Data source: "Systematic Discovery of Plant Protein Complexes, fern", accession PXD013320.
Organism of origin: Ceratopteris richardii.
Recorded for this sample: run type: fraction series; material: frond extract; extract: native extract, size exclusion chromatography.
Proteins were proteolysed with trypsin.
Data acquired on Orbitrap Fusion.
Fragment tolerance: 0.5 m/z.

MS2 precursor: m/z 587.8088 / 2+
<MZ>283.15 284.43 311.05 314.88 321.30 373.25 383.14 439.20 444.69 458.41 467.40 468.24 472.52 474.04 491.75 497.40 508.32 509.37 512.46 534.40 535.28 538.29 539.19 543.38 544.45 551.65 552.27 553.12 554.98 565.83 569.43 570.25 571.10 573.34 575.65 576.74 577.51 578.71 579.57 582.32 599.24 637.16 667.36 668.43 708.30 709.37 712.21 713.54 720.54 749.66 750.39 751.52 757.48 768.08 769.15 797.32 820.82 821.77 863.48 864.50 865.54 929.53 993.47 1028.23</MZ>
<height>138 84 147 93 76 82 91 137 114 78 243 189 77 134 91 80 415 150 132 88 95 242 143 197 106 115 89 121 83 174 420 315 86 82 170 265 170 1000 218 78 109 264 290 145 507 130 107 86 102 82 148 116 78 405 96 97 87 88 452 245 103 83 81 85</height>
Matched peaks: {"508.32": "y4", "708.30": "y6", "467.40": "b4", "538.29": "b5", "667.36": "b6", "439.20": "a4", "578.71": "p-H2O++", "509.37": "y4 iso1", "668.43": "b6 iso1", "709.37": "y6 iso1"}
Match: [-17.0265]-QELLAEGYLR
Assignment confidence: 90%
Also possible: none close
Modifications: cyclisation to pyroglutamate on the N-terminus
Formula: C53H83N13O17
Intensity explained: 30%
Cleavages seen: 3 of 9
Source protein: Chalcone synthase (KP509_37G035600, A0A8T2Q6T4)
Position in protein: 57-66
Organism: Ceratopteris richardii
Order not fixed by the main ion series: Q1-L4, G7-R10